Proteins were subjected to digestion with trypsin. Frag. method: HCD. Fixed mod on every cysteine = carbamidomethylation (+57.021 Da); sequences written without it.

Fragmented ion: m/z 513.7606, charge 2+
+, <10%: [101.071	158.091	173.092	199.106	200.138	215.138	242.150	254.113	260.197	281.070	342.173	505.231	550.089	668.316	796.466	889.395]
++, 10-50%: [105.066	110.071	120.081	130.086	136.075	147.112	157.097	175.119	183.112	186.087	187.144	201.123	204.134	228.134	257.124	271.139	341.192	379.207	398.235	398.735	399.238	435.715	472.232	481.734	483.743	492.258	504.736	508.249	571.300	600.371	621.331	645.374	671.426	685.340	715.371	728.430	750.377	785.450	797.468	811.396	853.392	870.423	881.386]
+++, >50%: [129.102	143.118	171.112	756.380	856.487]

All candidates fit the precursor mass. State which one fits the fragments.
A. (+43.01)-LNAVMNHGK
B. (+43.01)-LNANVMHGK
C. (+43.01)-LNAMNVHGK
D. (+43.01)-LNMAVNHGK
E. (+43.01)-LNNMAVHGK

Answer B: (+43.01)-LNANVMHGK. Ion matches (b and y): 10 for A, 12 for B, 10 for C, 8 for D and 8 for E.

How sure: secure
Peak labels: 110.07 -> imm. H, 129.10 -> a1, 130.09 -> y1-NH3, 147.11 -> y1, 157.10 -> b1, 204.13 -> y2, 254.11 -> b2-NH3, 271.14 -> b2, 341.19 -> y3, 342.17 -> b3, 435.72 -> y8++, 472.23 -> y4, 571.30 -> y5, 668.32 -> b6-H2O, 685.34 -> y6, 756.38 -> y7, 853.39 -> y8-NH3, 870.42 -> y8